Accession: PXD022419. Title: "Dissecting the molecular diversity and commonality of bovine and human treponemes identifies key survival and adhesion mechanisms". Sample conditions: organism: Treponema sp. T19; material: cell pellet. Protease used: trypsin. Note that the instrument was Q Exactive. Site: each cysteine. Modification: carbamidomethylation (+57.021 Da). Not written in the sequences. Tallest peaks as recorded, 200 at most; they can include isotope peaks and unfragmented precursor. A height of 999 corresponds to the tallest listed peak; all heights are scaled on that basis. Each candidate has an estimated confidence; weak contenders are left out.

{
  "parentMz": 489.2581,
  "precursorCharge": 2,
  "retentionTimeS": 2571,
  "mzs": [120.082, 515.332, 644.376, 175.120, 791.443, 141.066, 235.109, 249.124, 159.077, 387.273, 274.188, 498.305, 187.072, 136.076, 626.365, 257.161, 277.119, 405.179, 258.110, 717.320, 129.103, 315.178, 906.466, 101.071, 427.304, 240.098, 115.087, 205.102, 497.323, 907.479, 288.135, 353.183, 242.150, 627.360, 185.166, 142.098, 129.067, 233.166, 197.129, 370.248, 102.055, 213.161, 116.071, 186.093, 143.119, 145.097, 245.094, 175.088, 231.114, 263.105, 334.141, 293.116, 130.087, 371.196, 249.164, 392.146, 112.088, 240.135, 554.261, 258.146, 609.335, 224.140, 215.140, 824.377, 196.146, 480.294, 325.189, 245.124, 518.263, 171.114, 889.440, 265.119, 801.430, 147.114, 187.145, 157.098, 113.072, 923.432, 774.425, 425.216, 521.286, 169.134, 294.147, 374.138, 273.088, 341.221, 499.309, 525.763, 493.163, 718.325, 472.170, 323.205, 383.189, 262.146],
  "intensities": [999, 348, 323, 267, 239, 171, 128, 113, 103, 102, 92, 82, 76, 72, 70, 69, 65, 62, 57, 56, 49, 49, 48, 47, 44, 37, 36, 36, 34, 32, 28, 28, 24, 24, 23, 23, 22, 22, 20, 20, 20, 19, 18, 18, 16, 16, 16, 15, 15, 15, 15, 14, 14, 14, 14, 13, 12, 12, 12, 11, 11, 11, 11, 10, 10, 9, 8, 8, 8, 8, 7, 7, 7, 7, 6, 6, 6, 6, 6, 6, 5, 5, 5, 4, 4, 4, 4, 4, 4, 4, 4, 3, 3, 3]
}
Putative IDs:
  ADFEQIVR [99%]
Molecular formula: C43H68N12O14
Theoretical neutral mass: 976.4978 Da
Error: +3.9 ppm
Matched intensity: 77%
Source protein: Extracellular solute-binding protein (HMPREF9195_01649, A0AA87TEN7)
Peak assignments: y1 +R (175.120); y2 +V (274.188); y3 +I (387.273); y4 +Q (515.332); y5 +E (644.376); y6 +F (791.443); y7 +D (906.466); b2 +AD (187.072); b3 +F (334.141); y2-NH3 (257.161); y3-NH3 (370.248); y4-H2O (497.323); y4-NH3 (498.305); y5-H2O (626.365); y6-NH3 (774.425); y7-NH3 (889.440); a2 (159.077); internal-IV-CO (185.166); internal-IV (213.161); internal-DF-CO (235.109); internal-EQ-H2O (240.098); internal-QI (242.150); internal-FE-CO (249.124); internal-EQ (258.110); internal-DF (263.105); internal-FE (277.119); internal-QIV (341.221); internal-EQI-H2O (353.183); internal-EQI (371.196); internal-DFE-H2O (374.138); internal-DFE (392.146); internal-FEQ (405.179); internal-FEQI (518.263); imm(Q) (101.071); imm(E) (102.055); imm(R-NH3) (112.088); imm(F) (120.082); y4-NH3 M+1 (499.309)